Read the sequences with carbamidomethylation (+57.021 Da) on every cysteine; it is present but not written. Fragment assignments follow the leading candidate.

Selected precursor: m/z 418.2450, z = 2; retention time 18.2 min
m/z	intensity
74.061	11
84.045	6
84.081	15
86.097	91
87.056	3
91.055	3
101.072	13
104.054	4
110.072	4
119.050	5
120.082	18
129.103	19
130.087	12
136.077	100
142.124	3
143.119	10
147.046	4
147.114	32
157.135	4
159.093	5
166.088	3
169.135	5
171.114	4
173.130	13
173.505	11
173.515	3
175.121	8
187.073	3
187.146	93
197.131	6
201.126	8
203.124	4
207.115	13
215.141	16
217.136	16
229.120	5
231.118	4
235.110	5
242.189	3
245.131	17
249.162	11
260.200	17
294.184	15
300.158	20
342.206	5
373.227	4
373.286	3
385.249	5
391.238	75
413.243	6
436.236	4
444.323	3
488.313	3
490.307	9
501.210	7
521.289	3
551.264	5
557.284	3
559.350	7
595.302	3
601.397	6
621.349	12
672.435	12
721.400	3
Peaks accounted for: y1+ = 147.114 | y2+ = 294.184 | y3+ = 391.238 | y4+ = 490.307 | y5+ = 621.349 | b2+ = 215.141 | y1-H2O+ = 129.103 | y1-NH3+ = 130.087 | y3-H2O+ = 373.227 | b2-H2O+ = 197.131 | a1+ = 74.061 | a2+ = 187.146 | int MV-CO = 203.124 | int PF-CO = 217.136 | int MV = 231.118 | int PF = 245.131 | imm(K-NH3) = 84.081 | imm(L/I) = 86.097 | imm(M) = 104.054 | imm(F) = 120.082
Proposed sequence: TLMVPFK
Confidence: 0.99
Modifications: none
Elemental formula: C40H66N8O9S
Calculated mass: 834.4673 Da
Source protein: Uncharacterized isomerase YHI9 (YHI9, P38765)
Protein positions: 2-8
Organism: Saccharomyces cerevisiae
Precursor neutral mass: 834.475 Da
Order not fixed by the main ion series: T1-L2

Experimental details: The analysed material came from Saccharomyces cerevisiae. Experimental condition: method: nano C18 LC, Orbitrap Fusion DDA, label-free. The peptides come from proteins digested with trypsin. The technique used to fragment the peptides was HCD.